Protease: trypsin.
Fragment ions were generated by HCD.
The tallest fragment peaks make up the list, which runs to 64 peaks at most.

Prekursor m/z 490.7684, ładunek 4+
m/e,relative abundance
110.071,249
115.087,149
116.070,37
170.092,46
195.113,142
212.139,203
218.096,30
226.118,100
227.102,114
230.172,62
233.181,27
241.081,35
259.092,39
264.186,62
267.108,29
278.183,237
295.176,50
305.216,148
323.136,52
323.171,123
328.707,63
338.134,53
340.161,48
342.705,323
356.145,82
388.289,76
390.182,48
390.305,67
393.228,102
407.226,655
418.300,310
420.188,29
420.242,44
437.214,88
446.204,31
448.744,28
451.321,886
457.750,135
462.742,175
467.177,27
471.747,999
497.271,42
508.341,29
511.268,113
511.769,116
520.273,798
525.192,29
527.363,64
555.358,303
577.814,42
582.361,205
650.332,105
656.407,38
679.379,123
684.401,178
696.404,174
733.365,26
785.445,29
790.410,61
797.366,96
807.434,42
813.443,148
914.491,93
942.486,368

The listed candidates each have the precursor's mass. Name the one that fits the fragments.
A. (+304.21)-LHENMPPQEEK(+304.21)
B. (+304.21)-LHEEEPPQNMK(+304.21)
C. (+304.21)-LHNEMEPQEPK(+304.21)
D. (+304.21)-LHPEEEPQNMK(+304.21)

(+304.21)-LHEEEPPQNMK(+304.21) (B).

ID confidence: 0.99
Marked peaks: 471.747 -> b5^2; 451.321 -> y1; 520.273 -> b6^2; 407.226 -> b4^2; 942.486 -> b5; 342.705 -> b3^2; 418.300 -> b1; 555.358 -> b2; 110.071 -> Imm-H; 278.183 -> b2^2; 582.361 -> y2; 684.401 -> b3; 462.742 -> b5-H2O^2; 696.404 -> y3; 305.216 -> whole tag; 813.443 -> b4; 195.113 -> int(PP); 323.171 -> int(PPQ); 679.379 -> y3-NH3; 511.769 -> b6-H2O^2 M+1; 227.102 -> int(EP); 511.268 -> b6-H2O^2; 226.118 -> int(PQ); 914.491 -> a5; 437.214 -> int(PPQN); 356.145 -> int(EEP); 390.305 -> a1; 527.363 -> a2; 338.134 -> int(EEP-H2O); 340.161 -> int(PQN); 807.434 -> y4-NH3; 259.092 -> int(EE); 656.407 -> a3; 241.081 -> int(EE-H2O); 525.192 -> int(HEEE); 267.108 -> int(HE); 785.445 -> a4